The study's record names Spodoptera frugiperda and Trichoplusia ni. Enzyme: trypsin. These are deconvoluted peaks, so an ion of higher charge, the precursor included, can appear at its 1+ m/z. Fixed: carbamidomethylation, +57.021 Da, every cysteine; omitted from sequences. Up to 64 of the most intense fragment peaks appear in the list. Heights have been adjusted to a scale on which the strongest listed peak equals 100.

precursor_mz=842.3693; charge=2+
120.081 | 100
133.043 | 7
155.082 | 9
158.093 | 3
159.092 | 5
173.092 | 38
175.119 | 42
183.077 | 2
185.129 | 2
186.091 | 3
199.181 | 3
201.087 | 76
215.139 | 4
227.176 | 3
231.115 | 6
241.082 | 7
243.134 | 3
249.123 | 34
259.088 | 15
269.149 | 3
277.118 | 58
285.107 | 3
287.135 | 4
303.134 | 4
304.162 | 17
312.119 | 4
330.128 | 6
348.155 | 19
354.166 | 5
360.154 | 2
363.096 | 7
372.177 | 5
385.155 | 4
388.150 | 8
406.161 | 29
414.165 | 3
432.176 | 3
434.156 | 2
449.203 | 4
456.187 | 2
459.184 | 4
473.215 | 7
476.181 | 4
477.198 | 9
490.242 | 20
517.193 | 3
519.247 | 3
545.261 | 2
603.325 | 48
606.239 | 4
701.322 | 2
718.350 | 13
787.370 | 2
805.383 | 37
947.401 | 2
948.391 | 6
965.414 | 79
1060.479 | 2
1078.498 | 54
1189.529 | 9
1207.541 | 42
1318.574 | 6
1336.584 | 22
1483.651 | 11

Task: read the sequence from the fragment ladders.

Precursor: m/z 842.3693; charge: 2+; neutral mass: 1682.724 Da.

y series, C-terminal residue first, counted from water plus a proton (19.018):
y1 175.119: +156.101 = R
y2 304.162: +129.043 = E
y3 490.242: +186.080 = W
y4 603.325: +113.083 = L/I
y5 718.350: +115.025 = D
y6 805.383: +87.033 = S
y7 965.414: +160.031 = C(+57.02)
y8 1078.498: +113.084 = L/I
y9 1207.541: +129.043 = E
y10 1336.584: +129.043 = E
y11 1483.651: +147.067 = F
Spacing between the final y ion and MH+: 200.08 = a gap that fits A + E (order open)

b ladder from the N-terminus, baseline proton = 1.007:
b2 201.087: +200.080 = a gap that fits A + E (order open)
b3 348.155: +147.068 = F
b4 477.198: +129.043 = E
b5 606.239: +129.041 = E

Result: (200.080 Da)FEELCSDLWER, incomplete where a mass is shown. Read L as L or I.

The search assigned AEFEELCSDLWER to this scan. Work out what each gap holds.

- AE: calculated 200.080, observed 200.080
Total: 1682.725 Da calculated, 1682.724 Da from the precursor.

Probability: 0.99
Identified fragments: 120.081: Imm-F; 133.043: Imm-C(cam); 158.093: y1-NH3; 159.092: Imm-W; 173.092: a2; 175.119: y1; 183.077: b2-H2O; 201.087: b2; 215.139: int EL-CO; 243.134: int EL; 249.123: int EF-CO; 277.118: int EF; 287.135: y2-NH3; 304.162: y2; 348.155: b3; 354.166: int EEL-H2O; 363.096: int CSD; 372.177: int EEL; 388.150: int EFE-H2O; 406.161: int EFE; 449.203: a4; 459.184: b4-H2O; 473.215: y3-NH3; 476.181: int LCSD; 477.198: b4; 490.242: y3; 519.247: int FEEL; 603.325: y4; 606.239: b5; 718.350: y5; 787.370: y6-H2O; 805.383: y6; 947.401: y7-H2O; 965.414: y7; 1060.479: y8-H2O; 1078.498: y8; 1189.529: y9-H2O; 1207.541: y9; 1318.574: y10-H2O; 1336.584: y10; 1483.651: y11